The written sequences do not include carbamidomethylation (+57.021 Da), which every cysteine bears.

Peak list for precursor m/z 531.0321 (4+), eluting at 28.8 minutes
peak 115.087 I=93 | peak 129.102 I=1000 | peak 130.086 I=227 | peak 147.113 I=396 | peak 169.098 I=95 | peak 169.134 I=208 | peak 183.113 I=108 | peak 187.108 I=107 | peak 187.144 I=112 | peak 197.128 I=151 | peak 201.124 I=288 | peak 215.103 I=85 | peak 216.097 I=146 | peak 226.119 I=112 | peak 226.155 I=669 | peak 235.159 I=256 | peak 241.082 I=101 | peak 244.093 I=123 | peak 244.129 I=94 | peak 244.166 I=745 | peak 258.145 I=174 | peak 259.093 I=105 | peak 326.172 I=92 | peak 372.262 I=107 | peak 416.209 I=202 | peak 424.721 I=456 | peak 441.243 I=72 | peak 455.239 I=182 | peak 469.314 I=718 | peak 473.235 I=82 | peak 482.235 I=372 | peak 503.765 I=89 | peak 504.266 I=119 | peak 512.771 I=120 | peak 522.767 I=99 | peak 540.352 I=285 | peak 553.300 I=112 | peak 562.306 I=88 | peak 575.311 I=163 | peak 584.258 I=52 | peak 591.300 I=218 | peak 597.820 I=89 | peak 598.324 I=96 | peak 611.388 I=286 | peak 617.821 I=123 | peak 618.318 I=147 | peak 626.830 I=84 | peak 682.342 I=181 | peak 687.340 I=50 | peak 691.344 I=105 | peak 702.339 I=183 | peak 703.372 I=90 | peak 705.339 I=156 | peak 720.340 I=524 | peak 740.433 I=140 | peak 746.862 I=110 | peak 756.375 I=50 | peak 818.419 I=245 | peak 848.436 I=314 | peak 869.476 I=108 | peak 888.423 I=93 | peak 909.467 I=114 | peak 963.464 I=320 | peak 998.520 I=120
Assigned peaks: y1-H2O 129.102; y1-NH3 130.086; y1 147.113; int AP 169.098; int PV-CO 169.134; int PV 197.128; a2 201.124; y2-H2O 226.155; y4 2+ 235.159; int EE-H2O 241.082; y2 244.166; int KE 258.145; int EE 259.093; int PVE 326.172; y3 372.262; b8-H2O 2+ 455.239; y4 469.314; b9-H2O 2+ 503.765; b9 2+ 512.771; y5 540.352; b10-H2O 2+ 553.300; b10 2+ 562.306; int PVEEE 584.258; y11 2+ 597.820; y11 2+ iso1 598.324; y6 611.388; b11-H2O 2+ 617.821; b11-NH3 2+ 618.318; b11 2+ 626.830; b12-H2O 2+ 682.342; b12 2+ 691.344; y7 740.433; b13-H2O 2+ 746.862; y8 869.476; b8-H2O 909.467; y9 998.520
Top hit: EVKKEEPSPVEEEAAPKPK
Reliability: 99%
Formula: C93H153N23O33
Theoretical neutral mass: 2120.1001 Da
Mass error: -0.4 ppm
Share of listed intensity explained: 62%
Bonds covered: 11 of 18
Order taken from the database: E1-S8

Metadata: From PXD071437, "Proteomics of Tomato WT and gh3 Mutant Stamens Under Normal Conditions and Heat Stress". In terms of species, the sample is from Solanum lycopersicum. Sample details: strain: Micro-Tom; material: stamens from 10 mm floral buds. Digestion of the proteins employed trypsin. The spectra were recorded on Q Exactive.